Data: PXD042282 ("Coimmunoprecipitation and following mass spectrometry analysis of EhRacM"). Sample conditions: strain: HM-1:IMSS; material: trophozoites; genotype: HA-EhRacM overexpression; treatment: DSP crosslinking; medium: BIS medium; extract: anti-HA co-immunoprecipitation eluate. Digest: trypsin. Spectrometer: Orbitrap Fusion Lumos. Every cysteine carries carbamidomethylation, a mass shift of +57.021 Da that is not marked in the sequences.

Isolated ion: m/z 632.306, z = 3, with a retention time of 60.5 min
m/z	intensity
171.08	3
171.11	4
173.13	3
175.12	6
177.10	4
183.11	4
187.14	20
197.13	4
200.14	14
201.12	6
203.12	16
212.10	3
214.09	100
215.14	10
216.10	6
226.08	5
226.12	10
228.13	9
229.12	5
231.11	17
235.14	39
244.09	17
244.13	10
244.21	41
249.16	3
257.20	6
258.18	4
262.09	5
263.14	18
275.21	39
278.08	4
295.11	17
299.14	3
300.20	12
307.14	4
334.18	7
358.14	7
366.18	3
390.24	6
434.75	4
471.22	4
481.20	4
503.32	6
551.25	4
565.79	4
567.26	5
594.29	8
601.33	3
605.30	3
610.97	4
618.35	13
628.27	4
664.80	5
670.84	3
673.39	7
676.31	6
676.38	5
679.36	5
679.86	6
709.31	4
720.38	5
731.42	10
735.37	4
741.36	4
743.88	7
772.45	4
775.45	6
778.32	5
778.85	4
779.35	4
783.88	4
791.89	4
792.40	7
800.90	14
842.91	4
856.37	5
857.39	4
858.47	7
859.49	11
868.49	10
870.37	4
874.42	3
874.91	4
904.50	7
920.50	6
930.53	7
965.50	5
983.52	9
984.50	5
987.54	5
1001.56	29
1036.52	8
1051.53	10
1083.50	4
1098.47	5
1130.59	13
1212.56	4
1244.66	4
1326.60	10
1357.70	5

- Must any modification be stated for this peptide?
  Yes, the following: oxidation on M2.

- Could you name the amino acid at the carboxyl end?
  K, that is, lysine.

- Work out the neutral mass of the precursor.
  1893.896 Da, found by subtracting 1.00728 from the m/z and multiplying the difference by 3.

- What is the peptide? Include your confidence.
  FM[Oxidation]NENLFDHIDIDKK
Conf.: secure, 99%

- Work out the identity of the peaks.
  - y2, 275.21
- y3, 390.24
- y4, 503.32
- y5, 618.35
- y6, 731.42
- y7, 868.49
- y7(2+), 434.75
- y8, 983.52
- y9, 1130.59
- y9(2+), 565.79
- y11, 1357.70
- y11(2+), 679.36
- y12(2+), 743.88
- y13(2+), 800.90
- y14(2+), 874.42
- b2, 295.11
- b14(2+), 874.91
- y2-H2O, 257.20
- y2-NH3, 258.18
- y8-H2O, 965.50
- y11-NH3(2+), 670.84
- y12-NH3(2+), 735.37
- y13-H2O(2+), 791.89
- y13-NH3(2+), 792.40
- b2-CH4SO, 231.11
- precursor-CH4SO(3+), 610.97
- int. NEN, 358.14
- int. DHI, 366.18
- int. NENL, 471.22
- int. DHID, 481.20
- y11(2+) 13C, 679.86
Probable second peptide in the scan: YVAASVAQLVDK/2 at m/z 632.35, with b2 263.14, b3 334.18, y6 673.39, y7 772.45, y8 859.49, y9 930.53, y10 1001.56